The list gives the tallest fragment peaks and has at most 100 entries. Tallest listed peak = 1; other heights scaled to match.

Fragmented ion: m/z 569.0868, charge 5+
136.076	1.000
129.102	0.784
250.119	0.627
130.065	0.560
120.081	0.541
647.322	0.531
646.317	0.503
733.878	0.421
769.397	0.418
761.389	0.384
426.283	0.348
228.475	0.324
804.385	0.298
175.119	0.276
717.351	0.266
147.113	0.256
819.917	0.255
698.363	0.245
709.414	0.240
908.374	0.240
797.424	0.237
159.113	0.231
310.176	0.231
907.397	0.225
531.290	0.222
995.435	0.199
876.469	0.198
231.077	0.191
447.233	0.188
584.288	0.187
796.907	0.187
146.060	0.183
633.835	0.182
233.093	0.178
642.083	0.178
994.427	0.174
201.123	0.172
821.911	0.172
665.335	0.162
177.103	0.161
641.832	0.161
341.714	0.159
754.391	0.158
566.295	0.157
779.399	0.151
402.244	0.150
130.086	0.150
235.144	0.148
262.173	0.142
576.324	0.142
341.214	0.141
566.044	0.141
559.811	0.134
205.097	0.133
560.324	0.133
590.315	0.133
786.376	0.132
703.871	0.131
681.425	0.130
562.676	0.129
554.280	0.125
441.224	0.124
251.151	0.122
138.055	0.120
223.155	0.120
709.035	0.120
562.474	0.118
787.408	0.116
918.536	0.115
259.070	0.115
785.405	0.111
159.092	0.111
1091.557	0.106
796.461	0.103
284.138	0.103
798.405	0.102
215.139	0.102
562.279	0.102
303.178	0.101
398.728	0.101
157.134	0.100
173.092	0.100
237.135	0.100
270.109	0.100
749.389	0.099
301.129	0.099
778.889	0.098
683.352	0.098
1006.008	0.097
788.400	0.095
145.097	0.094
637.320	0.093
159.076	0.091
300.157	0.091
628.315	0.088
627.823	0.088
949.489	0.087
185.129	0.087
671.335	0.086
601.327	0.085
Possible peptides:
* NYGFVHIEDKTAAEDAIRNLHHYK (99%)
Mods: none
Chemical formula: C127H189N37O38
Theoretical neutral mass: 2840.3994 Da
Matched intensity: 33%
Bonds covered: 13 of 23
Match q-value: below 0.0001
Precursor neutral mass: 2840.398 Da
Stretches of unproven order: N1-F4, H6-I7, E8-K10, A16-L20
Matched peaks: y1 = 147.113, y2 = 310.176, y3 = 447.233, y4 = 584.288, y9 2+ = 576.324, y10 2+ = 633.835, y11 2+ = 698.363, y12 2+ = 733.878, y13 2+ = 769.397, y14 2+ = 819.917, y17 2+ = 1006.008, y19 3+ = 754.391, y20 3+ = 787.408, y1-H2O = 129.102, y1-NH3 = 130.086, y4-NH3 2+ = 284.138, a2 = 250.119, internal-DAI = 300.157, internal-GFVH = 441.224, immonium F = 120.081, immonium Y = 136.076
Likely interfering peptide: VRGLPWSCSADEVQR (3+), giving y1 = 175.119, y2 = 303.178, y3 = 402.244, b4 = 426.283, y4 = 531.290, y5 = 646.317, b6 = 709.414, y6 = 717.351, y7 = 804.385, y8 = 907.397, y9 = 994.427

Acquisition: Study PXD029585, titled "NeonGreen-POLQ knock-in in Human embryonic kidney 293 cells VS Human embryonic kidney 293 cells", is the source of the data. The sample originates from Homo sapiens. enzyme=trypsin. These are HCD spectra acquired on Orbitrap Exploris 480.